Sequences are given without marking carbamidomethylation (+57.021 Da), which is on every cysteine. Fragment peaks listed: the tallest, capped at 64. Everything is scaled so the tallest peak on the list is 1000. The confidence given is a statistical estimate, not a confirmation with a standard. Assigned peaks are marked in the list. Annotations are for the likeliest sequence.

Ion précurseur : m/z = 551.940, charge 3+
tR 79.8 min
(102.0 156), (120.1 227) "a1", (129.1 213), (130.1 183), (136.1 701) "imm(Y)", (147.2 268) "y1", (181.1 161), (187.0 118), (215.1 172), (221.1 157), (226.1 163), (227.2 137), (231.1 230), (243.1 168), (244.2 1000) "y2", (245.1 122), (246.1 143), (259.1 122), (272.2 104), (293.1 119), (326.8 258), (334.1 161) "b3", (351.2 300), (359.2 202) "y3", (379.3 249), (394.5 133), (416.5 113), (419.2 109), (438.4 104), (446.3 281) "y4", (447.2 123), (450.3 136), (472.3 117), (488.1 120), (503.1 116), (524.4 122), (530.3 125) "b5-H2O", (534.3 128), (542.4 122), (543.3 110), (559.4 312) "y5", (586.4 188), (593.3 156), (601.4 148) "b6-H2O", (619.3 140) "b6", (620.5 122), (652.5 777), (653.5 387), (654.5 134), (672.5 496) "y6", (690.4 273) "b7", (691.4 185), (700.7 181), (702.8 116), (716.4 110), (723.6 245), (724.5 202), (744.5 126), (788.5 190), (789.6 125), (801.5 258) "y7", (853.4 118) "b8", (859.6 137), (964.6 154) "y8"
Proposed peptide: M[+15.9949]ADITAAYELLSDPK [0.99]
Chemical formula: C72H116N16O26S; Calculated mass: 1652.7967 Da; Matched intensity: 37%; Backbone bonds with an ion: 10 of 14; Organism: Toxoplasma gondii; Neutral mass: 1652.798 Da; Order not shown by the fragments: M1-D3, I4-A6

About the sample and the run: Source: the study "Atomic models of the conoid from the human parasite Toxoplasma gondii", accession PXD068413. In terms of species, the sample is from Toxoplasma gondii. Cryo-EM structures of the Toxoplasma gondii conoid complexes were determined and conoid proteins identified. Proteomics of isolated conoid preparations (gel-separated, pooled sections) supported protein identification; a single run is deposited. Digestion enzyme: trypsin. Data acquired on Orbitrap Eclipse. Fragment m/z values are accurate only to about 0.5.